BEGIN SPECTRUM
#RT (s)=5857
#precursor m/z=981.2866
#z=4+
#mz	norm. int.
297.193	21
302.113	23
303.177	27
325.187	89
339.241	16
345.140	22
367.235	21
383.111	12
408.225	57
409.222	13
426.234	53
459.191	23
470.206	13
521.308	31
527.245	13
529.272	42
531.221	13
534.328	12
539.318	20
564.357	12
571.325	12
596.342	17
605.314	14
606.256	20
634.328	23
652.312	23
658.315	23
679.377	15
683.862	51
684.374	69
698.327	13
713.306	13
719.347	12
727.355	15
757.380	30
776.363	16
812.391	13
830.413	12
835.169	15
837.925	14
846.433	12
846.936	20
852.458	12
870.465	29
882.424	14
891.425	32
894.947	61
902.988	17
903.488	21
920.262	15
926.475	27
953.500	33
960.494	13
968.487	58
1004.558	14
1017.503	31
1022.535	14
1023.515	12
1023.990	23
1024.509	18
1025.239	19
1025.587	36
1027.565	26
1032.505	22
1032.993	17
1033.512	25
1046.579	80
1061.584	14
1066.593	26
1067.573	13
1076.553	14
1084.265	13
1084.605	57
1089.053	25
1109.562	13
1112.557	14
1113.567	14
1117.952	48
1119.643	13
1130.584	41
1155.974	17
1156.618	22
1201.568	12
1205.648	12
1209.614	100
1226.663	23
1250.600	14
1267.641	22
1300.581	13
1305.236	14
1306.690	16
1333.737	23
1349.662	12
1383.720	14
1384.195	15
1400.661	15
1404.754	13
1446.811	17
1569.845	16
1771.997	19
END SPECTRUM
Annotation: 303.177: y2 +QR, 529.272: y4 +PE, 658.315: y5 +E, 757.380: y6 +V, 870.465: y7 +I, 1017.503: y8 +M(ox), 1130.584: y9 +L, 1267.641: y10 +H, 634.328: y10++, 683.862: y11++ +V, 846.433: y14++ +PLD, 902.988: y15++ +L, 960.494: y16++ +D, 1027.565: y27+++, 1046.579: y28+++ +G, 1084.265: y29+++ +I, 1117.952: y30+++ +T, 571.325: b5, 852.458: y7-H2O, 953.500: y8-CH4SO, 1066.593: y9-CH4SO, 1112.557: y9-H2O, 1113.567: y9-NH3, 1250.600: y10-NH3, 1349.662: y11-NH3, 837.925: y14-NH3++, 325.187: int. PNI, 367.235: int. GPLV, 426.234: int. PNIT, 539.318: int. PNITI, 596.342: int. PNITIG, 846.936: y14++ iso1, 903.488: y15++ iso1
Match: FVPNITIGPLVVDALRPVTDLPLDVHLM(ox)IVEPEQR
Estimated probability: 90%
Next best: n/a
Error: -6.7 ppm
Explained intensity: 39%
Cleavages seen: 16 of 34
Observed mass: 3921.117 Da
Residues the ladder does not order: F1-I5, P9-T19, P22-D24, P32-E33, Q34-R35

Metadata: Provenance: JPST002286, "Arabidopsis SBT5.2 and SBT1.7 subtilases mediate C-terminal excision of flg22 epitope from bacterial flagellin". Recorded for this sample: organism: Arabidopsis thaliana; strain: Columbia; material: leaf apoplastic fluid; genotype: wild type; extract: Lys-C/trypsin digest. For digestion, trypsin was used. The peptide ions were fragmented by HCD; the mass spectrometer was Q Exactive.